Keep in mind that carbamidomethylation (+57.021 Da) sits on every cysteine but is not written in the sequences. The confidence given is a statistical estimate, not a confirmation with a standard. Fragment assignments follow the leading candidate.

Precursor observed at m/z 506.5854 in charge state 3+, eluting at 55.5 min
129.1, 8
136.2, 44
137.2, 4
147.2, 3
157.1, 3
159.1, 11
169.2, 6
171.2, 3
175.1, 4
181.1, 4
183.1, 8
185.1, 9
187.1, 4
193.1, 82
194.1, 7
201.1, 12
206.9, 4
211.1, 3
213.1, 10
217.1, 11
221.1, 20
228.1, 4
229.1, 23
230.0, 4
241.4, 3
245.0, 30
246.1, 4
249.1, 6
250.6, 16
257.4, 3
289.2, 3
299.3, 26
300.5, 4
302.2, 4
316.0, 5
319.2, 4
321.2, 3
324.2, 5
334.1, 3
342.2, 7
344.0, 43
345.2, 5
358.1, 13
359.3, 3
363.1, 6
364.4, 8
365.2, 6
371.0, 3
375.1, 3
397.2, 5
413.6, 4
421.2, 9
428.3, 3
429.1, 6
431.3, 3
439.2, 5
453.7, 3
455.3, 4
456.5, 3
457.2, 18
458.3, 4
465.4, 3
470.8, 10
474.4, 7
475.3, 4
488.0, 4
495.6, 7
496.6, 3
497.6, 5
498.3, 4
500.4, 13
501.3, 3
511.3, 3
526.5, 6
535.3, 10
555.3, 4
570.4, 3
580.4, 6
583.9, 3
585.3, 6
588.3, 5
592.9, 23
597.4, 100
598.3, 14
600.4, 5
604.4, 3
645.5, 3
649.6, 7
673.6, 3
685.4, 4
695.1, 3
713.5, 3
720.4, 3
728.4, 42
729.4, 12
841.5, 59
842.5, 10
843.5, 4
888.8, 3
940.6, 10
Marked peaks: 175.1 (y1 +R); 500.4 (y4 +HST); 597.4 (y5 +P); 299.3 (y5++); 728.4 (y6 +M); 841.5 (y7 +I); 940.6 (y8 +V); 470.8 (y8++); 535.3 (y9++ +E); 592.9 (y10++ +D); 221.1 (b2 +GY); 431.3 (b4-H2O); 193.1 (a2); 421.2 (y7++ or a4); 136.2 (Imm-Y); 501.3 (y4 isotope); 598.3 (y5 isotope); 729.4 (y6 isotope); 842.5 (y7 isotope)
Best hit: GYIDEVIMPHSTR (prob. 0.99)
Mods: none
Chemical formula: C66H104N18O21S
Calculated mass: 1516.7344 Da
Error: -0.0 ppm
Matched intensity: 50%
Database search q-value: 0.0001
Organism: Methylorubrum extorquens

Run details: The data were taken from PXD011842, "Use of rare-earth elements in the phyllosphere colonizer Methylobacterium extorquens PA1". Organism(s): Methylorubrum extorquens PA1. The sample: strain: PA1; material: bacterial cells; setting: in planta (Arabidopsis thaliana phyllosphere). The peptides come from proteins digested with trypsin. Measured on Orbitrap Fusion (HCD). Low-resolution MS/MS; allow 0.5 m/z on fragment masses.